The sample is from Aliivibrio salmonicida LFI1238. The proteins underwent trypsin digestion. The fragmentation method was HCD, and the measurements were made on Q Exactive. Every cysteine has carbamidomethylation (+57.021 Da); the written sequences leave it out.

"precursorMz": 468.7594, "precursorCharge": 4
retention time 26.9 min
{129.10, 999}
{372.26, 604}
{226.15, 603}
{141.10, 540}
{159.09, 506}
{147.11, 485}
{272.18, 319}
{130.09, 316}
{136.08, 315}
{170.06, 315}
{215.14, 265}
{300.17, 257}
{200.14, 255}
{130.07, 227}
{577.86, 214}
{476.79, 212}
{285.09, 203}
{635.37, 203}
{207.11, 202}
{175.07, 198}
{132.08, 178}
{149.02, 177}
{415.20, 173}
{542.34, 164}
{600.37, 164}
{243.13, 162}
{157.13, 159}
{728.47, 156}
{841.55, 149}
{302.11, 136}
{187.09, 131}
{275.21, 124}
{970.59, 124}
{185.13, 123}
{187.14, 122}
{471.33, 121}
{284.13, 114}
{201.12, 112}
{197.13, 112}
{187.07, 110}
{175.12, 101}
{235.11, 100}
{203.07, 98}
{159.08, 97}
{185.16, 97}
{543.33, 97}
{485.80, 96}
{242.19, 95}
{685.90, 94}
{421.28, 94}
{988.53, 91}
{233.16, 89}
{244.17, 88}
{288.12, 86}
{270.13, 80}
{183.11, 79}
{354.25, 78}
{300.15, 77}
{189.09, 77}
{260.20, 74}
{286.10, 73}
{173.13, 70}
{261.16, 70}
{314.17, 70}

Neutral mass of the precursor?
By the relation M = (m/z − 1.00728) × 4, M is 1871.008 Da.

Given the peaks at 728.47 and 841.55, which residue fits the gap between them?
The gap amounts to 113.08; the matching residue is leucine or isoleucine (L/I) at residue mass 113.08.

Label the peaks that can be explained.
y1-H2O = 129.10, y1-NH3 = 130.09, y1 = 147.11, Imm-W = 159.09, a2 = 272.18, y2 = 275.21, int TDA = 288.12, int DAL = 300.15, b2 = 300.17, int ALE = 314.17, y3-H2O = 354.25, y3 = 372.26, b3 = 415.20, y7^2 = 421.28, y4 = 471.33, y8-H2O^2 = 476.79, y8^2 = 485.80, y9^2 = 542.34, y10^2 = 577.86, y5 = 600.37, y11^2 = 635.37, y12^2 = 685.90, y6 = 728.47, y7 = 841.55, y8 = 970.59

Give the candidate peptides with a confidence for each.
{"IWDSTDALELKEVPKK": "99%"}

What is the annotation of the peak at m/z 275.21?
The peak at m/z 275.21 is the ion y2, which here means the last 2 residues (KK), charge 1+.

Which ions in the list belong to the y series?
y1, y2, y3, y4, y5, y6, y7, y8, y9, y10, y11 and y12.

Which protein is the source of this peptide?
Dihydrolipoyl dehydrogenase (lpdA, B6ELF5), residues 162 to 177.